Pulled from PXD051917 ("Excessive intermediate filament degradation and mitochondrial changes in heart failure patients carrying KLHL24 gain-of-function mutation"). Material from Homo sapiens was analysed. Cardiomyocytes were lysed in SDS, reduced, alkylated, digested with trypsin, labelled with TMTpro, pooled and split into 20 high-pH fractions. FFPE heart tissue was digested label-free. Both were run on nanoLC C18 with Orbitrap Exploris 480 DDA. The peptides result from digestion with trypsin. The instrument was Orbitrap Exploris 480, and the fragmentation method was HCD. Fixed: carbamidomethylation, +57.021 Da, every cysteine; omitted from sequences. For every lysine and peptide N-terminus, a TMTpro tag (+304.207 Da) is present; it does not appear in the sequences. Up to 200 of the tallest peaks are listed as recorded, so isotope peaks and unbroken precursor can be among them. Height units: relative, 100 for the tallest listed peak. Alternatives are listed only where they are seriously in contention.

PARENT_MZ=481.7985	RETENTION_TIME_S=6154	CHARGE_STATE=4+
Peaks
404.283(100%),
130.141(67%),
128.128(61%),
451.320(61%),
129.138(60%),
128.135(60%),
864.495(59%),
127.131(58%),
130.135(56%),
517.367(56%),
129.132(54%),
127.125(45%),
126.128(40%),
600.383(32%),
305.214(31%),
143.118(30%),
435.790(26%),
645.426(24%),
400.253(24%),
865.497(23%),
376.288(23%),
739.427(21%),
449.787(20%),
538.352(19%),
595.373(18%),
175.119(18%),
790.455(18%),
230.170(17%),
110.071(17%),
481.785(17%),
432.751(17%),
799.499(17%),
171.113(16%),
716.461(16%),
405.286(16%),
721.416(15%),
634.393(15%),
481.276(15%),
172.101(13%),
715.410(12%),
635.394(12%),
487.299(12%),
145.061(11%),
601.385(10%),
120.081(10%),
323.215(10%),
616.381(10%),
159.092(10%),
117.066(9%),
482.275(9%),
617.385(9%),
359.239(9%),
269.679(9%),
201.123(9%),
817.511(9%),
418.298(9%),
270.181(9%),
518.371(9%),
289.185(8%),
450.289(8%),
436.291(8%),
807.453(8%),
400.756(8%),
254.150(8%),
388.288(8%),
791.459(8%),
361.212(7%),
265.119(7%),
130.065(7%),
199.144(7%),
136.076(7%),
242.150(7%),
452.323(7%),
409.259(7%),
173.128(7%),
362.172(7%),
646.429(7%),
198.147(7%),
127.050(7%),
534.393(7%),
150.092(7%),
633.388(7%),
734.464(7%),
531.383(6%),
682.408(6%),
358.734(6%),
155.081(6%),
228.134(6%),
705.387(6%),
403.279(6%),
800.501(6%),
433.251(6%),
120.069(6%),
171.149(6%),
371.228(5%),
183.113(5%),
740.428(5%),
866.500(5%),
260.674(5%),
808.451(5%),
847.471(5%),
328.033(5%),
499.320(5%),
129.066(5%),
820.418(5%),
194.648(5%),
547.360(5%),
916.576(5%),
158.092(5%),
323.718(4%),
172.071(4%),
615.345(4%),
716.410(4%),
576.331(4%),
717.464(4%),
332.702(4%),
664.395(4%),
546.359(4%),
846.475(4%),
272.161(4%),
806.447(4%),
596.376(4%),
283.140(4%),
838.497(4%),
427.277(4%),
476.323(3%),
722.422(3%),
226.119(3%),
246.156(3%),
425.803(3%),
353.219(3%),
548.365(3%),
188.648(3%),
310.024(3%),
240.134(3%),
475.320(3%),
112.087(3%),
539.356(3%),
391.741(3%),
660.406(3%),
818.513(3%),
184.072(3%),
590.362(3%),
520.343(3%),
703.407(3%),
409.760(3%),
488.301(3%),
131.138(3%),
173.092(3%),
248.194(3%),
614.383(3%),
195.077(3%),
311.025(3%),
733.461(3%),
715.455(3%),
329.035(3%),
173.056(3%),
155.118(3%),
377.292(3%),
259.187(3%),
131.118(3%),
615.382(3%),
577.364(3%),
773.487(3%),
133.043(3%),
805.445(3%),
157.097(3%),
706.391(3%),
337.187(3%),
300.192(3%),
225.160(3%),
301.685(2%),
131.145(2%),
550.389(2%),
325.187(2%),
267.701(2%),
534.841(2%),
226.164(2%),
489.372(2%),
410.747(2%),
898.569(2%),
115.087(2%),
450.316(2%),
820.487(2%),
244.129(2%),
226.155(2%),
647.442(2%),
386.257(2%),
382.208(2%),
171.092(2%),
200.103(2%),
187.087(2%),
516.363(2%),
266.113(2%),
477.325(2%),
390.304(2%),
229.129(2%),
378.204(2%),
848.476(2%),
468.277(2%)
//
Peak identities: 451.320 -> y1, 538.352 -> y2, 269.679 -> y2²⁺, 595.373 -> y3, 682.408 -> y4, 739.427 -> y5, 838.497 -> y6, 404.283 -> b1, 517.367 -> b2, 645.426 -> b3, 716.461 -> b4, 817.511 -> b5, 916.576 -> b6, 520.343 -> y2-H2O, 260.674 -> y2-H2O²⁺, 577.364 -> y3-H2O, 289.185 -> y3-H2O²⁺, 664.395 -> y4-H2O, 332.702 -> y4-H2O²⁺, 721.416 -> y5-H2O, 361.212 -> y5-H2O²⁺, 820.487 -> y6-H2O, 410.747 -> y6-H2O²⁺, 799.499 -> b5-H2O, 898.569 -> b6-H2O, 376.288 -> a1, 489.372 -> a2, 226.119 -> VGS-H2O internal, 228.134 -> AVG internal, 244.129 -> VGS internal, 254.150 -> ATV-H2O internal, 270.181 -> VVA internal, 272.161 -> ATV internal, 300.192 -> TVV internal, 371.228 -> ATVV internal, 305.214 -> intact tag, 126.128 -> reporter ion, 127.125 -> reporter ion, 127.131 -> reporter ion, 128.128 -> reporter ion, 128.135 -> reporter ion, 129.132 -> reporter ion, 129.138 -> reporter ion, 130.135 -> reporter ion, 130.141 -> reporter ion, 131.138 -> reporter ion, 131.145 -> reporter ion, 377.292 -> a1+i, 405.286 -> b1+i, 452.323 -> y1+i, 518.371 -> b2+i, 539.356 -> y2+i, 596.376 -> y3+i, 646.429 -> b3+i, 717.464 -> b4+i, 722.422 -> y5-H2O+i, 740.428 -> y5+i, 800.501 -> b5-H2O+i, 818.513 -> b5+i
Rank 1: VLQATVVAVGSGSK - high
Mods: only the fixed ones; Molecular formula: C73[13C]14H152N18[15N]4O25; Mass error: -0.1 ppm; Share of listed intensity explained: 53%; Bonds covered: 12 of 13; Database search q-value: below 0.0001; Source protein: 10 kDa heat shock protein, mitochondrial (HSPE1, P61604); Protein positions: 41-54; Neutral mass: 1923.165 Da; Order taken from the database: V7-A8